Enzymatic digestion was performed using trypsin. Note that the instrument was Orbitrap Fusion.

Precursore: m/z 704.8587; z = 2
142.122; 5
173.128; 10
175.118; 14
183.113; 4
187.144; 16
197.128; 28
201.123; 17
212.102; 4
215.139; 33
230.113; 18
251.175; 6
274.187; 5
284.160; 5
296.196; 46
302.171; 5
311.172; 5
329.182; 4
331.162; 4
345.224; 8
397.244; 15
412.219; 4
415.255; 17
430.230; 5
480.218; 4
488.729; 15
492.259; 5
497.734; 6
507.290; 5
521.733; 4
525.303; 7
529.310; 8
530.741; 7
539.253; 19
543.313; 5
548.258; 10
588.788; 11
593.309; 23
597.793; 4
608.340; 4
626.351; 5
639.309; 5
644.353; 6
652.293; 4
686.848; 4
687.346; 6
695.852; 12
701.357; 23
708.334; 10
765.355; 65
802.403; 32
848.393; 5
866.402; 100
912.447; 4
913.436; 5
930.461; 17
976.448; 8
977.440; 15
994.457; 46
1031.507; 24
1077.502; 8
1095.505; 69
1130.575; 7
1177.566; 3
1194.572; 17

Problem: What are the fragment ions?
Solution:
* 173.13 = internal TV-CO
* 175.12 = y1
* 183.11 = internal TV-H2O
* 187.14 = a2
* 197.13 = b2-H2O
* 201.12 = internal TV
* 212.10 = internal TQ-H2O
* 215.14 = b2
* 230.11 = internal TQ
* 274.19 = y2
* 284.16 = internal TVT-H2O
* 296.20 = b3-H2O
* 302.17 = internal TVT
* 311.17 = internal VTQ-H2O
* 329.18 = internal VTQ
* 331.16 = internal TQT
* 345.22 = y3
* 397.24 = b4-H2O
* 415.26 = b4
* 430.23 = internal TVTQ
* 488.73 = y9-H2O++
* 492.26 = y4
* 497.73 = y9++
* 525.30 = b5-H2O
* 529.31 = y5-CH4SO
* 539.25 = y10-H2O++
* 543.31 = b5
* 548.26 = y10++
* 588.79 = y11-H2O++
* 593.31 = y5
* 597.79 = y11++
* 626.35 = b6-H2O
* 639.31 = y12-H2O++
* 695.85 = precursor-H2O++
* 701.36 = y7-CH4SO
* 708.33 = y6
* 765.36 = y7
* 802.40 = y8-CH4SO
* 848.39 = y8-H2O
* 866.40 = y8
* 930.46 = y9-CH4SO
* 976.45 = y9-H2O
* 977.44 = y9-NH3
* 994.46 = y9
* 1031.51 = y10-CH4SO
* 1077.50 = y10-H2O
* 1095.51 = y10
* 1130.58 = y11-CH4SO
* 1194.57 = y11

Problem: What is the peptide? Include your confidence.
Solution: {"LTVTQTGDTM[+15.9949]AVR": 0.99}

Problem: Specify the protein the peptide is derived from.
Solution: Elongation factor G (ABID13_001107, A0A3E2VL23, Enterocloster citroniae), residues 379 to 391; it is shared, with other genes numbering 2.